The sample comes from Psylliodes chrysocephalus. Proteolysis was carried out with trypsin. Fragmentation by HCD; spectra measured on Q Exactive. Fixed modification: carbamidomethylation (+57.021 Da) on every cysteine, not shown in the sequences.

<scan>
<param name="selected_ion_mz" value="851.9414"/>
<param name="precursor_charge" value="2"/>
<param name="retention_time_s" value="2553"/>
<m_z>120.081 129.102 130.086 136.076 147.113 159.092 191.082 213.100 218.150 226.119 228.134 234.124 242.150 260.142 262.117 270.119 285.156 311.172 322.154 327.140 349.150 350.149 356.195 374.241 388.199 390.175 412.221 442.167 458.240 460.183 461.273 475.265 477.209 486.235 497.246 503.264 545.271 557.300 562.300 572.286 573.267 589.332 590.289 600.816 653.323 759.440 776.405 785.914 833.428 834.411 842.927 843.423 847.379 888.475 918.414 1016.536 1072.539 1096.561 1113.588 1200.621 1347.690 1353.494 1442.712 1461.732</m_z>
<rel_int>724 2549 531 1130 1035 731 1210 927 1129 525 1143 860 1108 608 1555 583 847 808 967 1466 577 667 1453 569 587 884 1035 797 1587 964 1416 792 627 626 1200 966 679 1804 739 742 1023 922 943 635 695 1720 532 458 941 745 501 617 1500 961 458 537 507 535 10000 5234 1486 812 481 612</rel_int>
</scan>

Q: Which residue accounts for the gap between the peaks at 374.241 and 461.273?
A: Delta = 87.032; match: serine (S) (residue mass 87.032).

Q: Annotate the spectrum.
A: y1 +K (147.113) | y2 +A (218.150) | y4 +GV (374.241) | y5 +S (461.273) | y6 +Q (589.332) | y8 +GL (759.440) | y9 +E (888.475) | y10 +Q (1016.536) | y11 +P (1113.588) | y11²⁺ (557.300) | y12 +S (1200.621) | y12²⁺ (600.816) | y13 +F (1347.690) | y14 +N (1461.732) | b3 +AGI (242.150) | b4 +N (356.195) | b5 +F (503.264) | b6 +S (590.289) | y1-H2O (129.102) | y1-NH3 (130.086) | b5-NH3 (486.235) | b6-H2O (572.286) | b6-NH3 (573.267) | a5 (475.265) | a6 (562.300) | parent-H2O²⁺ (842.927) | parent-NH3²⁺ (843.423) | int(PQ) (226.119) | int(IN) (228.134) | int(NF-CO) (234.124) | int(NF) (262.117) | int(GIN) (285.156) | int(NFS) (349.150) | int(PQEGLQ) (653.323) | immonium F (120.081)

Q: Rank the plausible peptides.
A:
#1 AGINFSPQEGLQSGVAK (prob. 99%)

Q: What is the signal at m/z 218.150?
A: Assignment for m/z 218.150: y2, i.e. the last 2 residues (AK), charge 1+.

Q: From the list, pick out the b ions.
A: b3, b4, b5 and b6.